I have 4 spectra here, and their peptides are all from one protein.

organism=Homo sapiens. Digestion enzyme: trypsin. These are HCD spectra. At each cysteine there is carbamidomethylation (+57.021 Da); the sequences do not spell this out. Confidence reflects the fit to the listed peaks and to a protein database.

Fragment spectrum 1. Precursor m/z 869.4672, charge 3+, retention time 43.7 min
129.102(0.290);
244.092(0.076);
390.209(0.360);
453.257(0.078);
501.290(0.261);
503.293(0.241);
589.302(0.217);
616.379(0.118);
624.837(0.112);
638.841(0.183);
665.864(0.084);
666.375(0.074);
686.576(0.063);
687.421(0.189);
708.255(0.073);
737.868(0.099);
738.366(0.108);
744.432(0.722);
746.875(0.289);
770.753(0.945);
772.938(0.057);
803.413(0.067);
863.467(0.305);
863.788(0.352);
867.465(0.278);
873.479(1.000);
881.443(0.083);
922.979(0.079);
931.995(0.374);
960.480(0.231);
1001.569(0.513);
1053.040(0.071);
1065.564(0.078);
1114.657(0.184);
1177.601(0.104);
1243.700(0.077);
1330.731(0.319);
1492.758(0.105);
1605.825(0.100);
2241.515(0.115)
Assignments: 244.092: internal EN | 390.209: y(4) | 453.257: b(4) | 501.290: y(10)++ | 503.293: y(5) | 589.302: b(11)++ | 616.379: y(6) | 638.841: b(12)++ | 665.864: y(13)++ | 687.421: y(7) | 737.868: b(14)-H2O++ | 738.366: b(14)-NH3++ | 744.432: y(8) | 746.875: b(14)++ | 770.753: y(22)+++ | 803.413: b(15)++ | 863.467: p-H2O+++ | 863.788: p-NH3+++ | 867.465: b(16)++ | 873.479: y(9) | 922.979: b(17)-H2O++ | 931.995: b(17)++ | 1001.569: y(10) | 1114.657: y(11) | 1177.601: b(11) | 1243.700: y(12) | 1330.731: y(13) | 1492.758: b(14) | 1605.825: b(15)
Putative peptide: (pyro)-QGKRPSPLSENVSELKEGAILGTGR
Estimated probability: 99%

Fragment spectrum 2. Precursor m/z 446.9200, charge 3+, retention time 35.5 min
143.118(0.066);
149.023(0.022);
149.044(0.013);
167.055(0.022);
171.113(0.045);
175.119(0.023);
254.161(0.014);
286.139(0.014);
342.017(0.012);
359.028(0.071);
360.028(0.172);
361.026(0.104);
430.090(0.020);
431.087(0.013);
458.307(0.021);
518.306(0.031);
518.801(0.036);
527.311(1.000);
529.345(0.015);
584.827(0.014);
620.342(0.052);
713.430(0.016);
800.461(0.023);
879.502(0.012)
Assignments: 143.118: a(2) | 171.113: b(2) | 175.119: y(1) | 254.161: internal PR | 286.139: b(3) | 458.307: y(4) | 518.306: y(10)-H2O++ | 518.801: y(10)-NH3++ | 527.311: y(10)++ | 529.345: y(5) | 584.827: y(11)++ | 620.342: y(12)++ | 713.430: y(7) | 800.461: y(8)
Putative peptide: VADPRSPSAGILR
Estimated probability: 99%

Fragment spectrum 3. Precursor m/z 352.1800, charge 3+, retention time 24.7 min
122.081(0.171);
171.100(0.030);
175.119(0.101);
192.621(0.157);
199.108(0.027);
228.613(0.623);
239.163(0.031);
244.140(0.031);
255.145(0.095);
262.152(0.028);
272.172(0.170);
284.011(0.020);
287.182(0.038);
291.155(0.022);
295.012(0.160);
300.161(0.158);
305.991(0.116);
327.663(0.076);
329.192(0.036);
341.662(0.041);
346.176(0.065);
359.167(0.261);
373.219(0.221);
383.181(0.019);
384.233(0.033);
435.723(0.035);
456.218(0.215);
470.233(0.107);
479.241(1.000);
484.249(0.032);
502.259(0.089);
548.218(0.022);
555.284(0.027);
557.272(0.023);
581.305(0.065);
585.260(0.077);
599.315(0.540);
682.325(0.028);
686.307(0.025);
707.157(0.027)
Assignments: 171.100: b(3)++ | 175.119: y(1) | 199.108: internal TP | 228.613: b(4)++ | 244.140: internal SR | 255.145: y(2)-NH3 | 272.172: y(2) | 291.155: y(5)-H2O++ | 300.161: y(5)++ | 341.662: b(6)++ | 346.176: p-H2O+++ | 359.167: internal SRD | 373.219: y(3) | 383.181: b(7)-H2O++ | 435.723: y(7)++ | 456.218: b(4) | 470.233: y(8)-H2O++ | 479.241: y(8)++ | 484.249: y(4)-H2O | 502.259: y(4) | 581.305: y(5)-H2O | 599.315: y(5)
Putative peptide: PSRDPETPR
Estimated probability: 99%

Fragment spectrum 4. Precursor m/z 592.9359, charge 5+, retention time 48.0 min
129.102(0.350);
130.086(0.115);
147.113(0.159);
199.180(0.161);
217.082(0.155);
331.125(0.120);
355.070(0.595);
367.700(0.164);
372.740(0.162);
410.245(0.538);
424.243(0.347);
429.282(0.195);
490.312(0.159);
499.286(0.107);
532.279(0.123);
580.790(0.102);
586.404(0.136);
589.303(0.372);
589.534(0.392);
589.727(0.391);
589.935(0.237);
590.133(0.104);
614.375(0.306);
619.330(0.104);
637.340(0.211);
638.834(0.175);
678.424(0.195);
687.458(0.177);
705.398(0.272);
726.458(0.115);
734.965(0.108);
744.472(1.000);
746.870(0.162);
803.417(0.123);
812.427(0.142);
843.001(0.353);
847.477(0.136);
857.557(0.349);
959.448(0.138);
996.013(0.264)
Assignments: 129.102: y(1)-H2O | 130.086: y(1)-NH3 | 147.113: y(1) | 217.082: internal SE | 331.125: internal SEN | 367.700: b(7)++ | 372.740: y(7)++ | 424.243: b(8)++ | 429.282: y(8)++ | 490.312: y(14)+++ | 532.279: b(10)++ | 580.790: b(11)-NH3++ | 586.404: y(5) | 589.303: b(11)++ | 589.534: p-NH3^5 | 614.375: y(12)++ | 619.330: b(6)-H2O | 637.340: b(6) | 638.834: b(12)++ | 678.424: y(13)++ | 687.458: y(6) | 705.398: y(20)+++ | 726.458: y(7)-H2O | 734.965: y(14)++ | 744.472: y(7) | 746.870: b(14)++ | 803.417: b(15)++ | 843.001: y(16)++ | 847.477: b(8) | 857.557: y(8) | 996.013: b(19)++
Putative peptide: (pyro)-QGKRPSPLSENVSELKEGAILGTGRLLK
Estimated probability: 99%

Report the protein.
Cell division cycle-associated protein 3 (CDCA3, Q99618).

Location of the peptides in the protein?
VADPRSPSAGILR (24-36), PSRDPETPR (171-179), QGKRPSPLSENVSELKEGAILGTGR (217-241), QGKRPSPLSENVSELKEGAILGTGRLLK (217-244).

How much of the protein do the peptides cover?
Sequence coverage is 19% (50 of 268 residues).